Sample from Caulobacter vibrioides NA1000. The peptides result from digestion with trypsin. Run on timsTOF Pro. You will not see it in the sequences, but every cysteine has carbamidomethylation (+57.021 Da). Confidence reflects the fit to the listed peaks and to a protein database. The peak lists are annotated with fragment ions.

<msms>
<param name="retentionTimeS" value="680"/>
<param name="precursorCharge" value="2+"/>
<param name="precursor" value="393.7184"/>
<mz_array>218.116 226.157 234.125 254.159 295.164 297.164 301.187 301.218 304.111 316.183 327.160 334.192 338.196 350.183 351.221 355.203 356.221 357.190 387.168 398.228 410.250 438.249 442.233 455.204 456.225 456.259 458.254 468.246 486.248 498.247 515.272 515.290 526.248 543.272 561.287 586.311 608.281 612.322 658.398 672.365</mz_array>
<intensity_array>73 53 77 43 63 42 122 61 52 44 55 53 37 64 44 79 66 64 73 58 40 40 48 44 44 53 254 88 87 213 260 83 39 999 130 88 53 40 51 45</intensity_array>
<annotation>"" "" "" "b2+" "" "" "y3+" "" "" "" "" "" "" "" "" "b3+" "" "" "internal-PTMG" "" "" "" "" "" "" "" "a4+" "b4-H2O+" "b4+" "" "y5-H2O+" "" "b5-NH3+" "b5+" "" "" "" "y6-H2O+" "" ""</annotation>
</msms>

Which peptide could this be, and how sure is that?
RPTMGPK
Certainty: 0.90